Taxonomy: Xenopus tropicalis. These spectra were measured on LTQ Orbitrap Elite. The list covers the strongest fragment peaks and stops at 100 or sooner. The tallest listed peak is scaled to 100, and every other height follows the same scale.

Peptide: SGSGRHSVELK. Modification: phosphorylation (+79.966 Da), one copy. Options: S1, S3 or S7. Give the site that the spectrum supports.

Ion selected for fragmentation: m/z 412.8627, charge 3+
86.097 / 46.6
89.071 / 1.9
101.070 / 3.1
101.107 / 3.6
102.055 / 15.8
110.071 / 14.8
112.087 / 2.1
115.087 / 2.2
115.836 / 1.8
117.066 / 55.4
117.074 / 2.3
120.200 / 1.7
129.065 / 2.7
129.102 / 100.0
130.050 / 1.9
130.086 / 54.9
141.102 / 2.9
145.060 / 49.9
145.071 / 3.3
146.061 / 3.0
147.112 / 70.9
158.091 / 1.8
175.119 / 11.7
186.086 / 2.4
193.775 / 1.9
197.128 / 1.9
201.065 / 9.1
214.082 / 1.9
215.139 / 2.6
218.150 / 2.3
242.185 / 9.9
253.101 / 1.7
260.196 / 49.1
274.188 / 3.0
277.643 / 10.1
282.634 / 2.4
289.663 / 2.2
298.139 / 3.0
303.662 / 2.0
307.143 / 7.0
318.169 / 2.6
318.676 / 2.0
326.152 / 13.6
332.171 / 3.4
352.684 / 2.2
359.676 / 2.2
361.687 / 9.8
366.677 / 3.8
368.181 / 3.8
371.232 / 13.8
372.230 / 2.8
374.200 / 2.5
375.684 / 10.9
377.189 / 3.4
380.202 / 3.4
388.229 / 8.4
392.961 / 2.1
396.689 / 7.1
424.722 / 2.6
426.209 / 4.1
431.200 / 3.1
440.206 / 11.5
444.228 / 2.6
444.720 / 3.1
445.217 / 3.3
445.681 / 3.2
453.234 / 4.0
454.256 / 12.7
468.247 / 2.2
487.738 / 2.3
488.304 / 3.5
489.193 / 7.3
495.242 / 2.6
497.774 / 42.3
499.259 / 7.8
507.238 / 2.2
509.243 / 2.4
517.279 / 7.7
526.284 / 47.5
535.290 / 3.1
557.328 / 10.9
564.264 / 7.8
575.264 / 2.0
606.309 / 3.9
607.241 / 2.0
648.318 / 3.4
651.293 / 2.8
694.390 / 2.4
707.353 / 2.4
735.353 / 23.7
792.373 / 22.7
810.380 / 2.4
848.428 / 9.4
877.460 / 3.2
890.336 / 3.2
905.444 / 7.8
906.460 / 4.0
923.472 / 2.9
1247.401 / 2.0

site: S7 | peptide: SGSGRHS[+79.9663]VELK. Looking at y6^2+ at 396.689, b5 at 445.217 and y6 at 792.373, the match is with S7, not with S3. Take b2 at 145.060, y6^2+ at 396.689 and y6 at 792.373: this evidence fits S7 and not S1.

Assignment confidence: 0.98
Peak labels: 86.10 imm(L/I), 101.11 imm(K), 102.06 imm(E), 110.07 imm(H), 112.09 imm(R-NH3), 117.07 a2, 129.10 y1-H2O, 130.09 y1-NH3, 145.06 b2, 146.06 b2 isotope, 147.11 y1, 214.08 b3-H2O, 242.19 y2-H2O, 260.20 y2, 282.63 b6-H2O^2+, 326.15 b7-H3PO4^2+, 371.23 y3-H2O, 372.23 y3-H2O isotope, 375.68 b8-H3PO4^2+, 380.20 parent-H3PO4^3+, 396.69 y6^2+, 440.21 b9-H3PO4^2+, 445.22 b5, 454.26 y8-H3PO4^2+, 488.30 y4, 489.19 b9^2+, 497.77 y9-H3PO4^2+, 526.28 y10-H3PO4^2+, 557.33 y5-H3PO4, 564.26 b6-H2O, 575.26 y10^2+, 651.29 b7-H3PO4, 694.39 y6-H3PO4, 792.37 y6